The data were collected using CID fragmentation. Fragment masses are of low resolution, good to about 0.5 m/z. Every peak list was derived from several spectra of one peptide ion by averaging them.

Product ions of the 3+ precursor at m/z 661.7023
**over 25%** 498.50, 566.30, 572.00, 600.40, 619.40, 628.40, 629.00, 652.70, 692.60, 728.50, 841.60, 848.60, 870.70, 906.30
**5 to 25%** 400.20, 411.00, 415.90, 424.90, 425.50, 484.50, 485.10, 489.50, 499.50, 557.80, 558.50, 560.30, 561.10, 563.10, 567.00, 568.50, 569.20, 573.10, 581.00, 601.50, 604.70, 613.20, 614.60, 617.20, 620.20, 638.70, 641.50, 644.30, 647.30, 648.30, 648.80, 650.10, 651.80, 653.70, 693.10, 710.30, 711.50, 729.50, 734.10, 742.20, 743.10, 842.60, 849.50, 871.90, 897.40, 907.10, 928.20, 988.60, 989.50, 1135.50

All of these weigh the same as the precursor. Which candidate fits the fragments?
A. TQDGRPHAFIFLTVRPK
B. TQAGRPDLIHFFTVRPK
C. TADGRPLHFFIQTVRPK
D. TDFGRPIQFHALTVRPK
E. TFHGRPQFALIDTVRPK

C.

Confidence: firm
Annotation:
y3 400.20
y5 600.40
y6 728.50
y7 841.60
y8 988.60
y9 1135.50
y9^2+ 568.50
y12^2+ 742.20
y14^3+ 566.30
y15^2+ 906.30
y15^3+ 604.70
b8^2+ 424.90
b9^2+ 498.50
b10^2+ 572.00
b12^2+ 692.60
b13^2+ 743.10
b15^2+ 870.70
b8-18^2+ 415.90
b10-18^2+ 563.10
b11-18^2+ 619.40
b11^2+ or y16^3+ 628.40
b7 or y6-17 711.50
y14^2+ or b8 848.60
y5 M+1 601.50
y6 M+1 729.50
y7 M+1 842.60
y8 M+1 989.50